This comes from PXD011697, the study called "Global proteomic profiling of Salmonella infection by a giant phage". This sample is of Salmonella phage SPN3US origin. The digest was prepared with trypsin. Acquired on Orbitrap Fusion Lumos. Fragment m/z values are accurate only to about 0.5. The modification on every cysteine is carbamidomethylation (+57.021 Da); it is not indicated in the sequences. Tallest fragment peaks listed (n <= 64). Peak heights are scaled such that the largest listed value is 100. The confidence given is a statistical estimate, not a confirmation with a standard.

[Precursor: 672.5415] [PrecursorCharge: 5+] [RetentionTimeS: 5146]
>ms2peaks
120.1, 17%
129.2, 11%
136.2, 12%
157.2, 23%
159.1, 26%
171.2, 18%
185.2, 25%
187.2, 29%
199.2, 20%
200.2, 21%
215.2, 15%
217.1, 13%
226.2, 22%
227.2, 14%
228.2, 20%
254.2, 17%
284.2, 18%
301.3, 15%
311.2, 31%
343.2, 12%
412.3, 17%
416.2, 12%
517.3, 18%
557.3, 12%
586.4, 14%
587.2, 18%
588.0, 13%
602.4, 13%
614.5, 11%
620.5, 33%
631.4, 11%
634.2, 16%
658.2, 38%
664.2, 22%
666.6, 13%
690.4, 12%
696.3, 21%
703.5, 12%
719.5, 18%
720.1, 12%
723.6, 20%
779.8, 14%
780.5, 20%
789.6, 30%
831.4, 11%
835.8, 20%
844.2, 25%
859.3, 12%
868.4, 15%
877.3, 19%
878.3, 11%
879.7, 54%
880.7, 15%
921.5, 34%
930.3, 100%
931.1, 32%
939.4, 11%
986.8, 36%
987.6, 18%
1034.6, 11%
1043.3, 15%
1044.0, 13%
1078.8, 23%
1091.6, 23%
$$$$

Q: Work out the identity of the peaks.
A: 412.3 [y3 +HKK], 666.6 [y11^2], 723.6 [y12^2 +N], 879.7 [y15^2 +AQI], 930.3 [y16^2 +T], 620.5 [y16^3], 986.8 [y17^2 +L], 658.2 [y17^3], 1043.3 [y18^2 +L], 1078.8 [y19^2 +A], 187.2 [b2 +DA], 301.3 [b3 +N], 416.2 [b4 +D], 517.3 [b5 +T], 877.3 [b9], 557.3 [b6-NH3], 859.3 [b9-H2O], 159.1 [a2], 120.1 [imm(F)], 878.3 [b9+i]

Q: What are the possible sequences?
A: DANDTGSTDVQVALLTAQINHLQGHFAEHKK - very high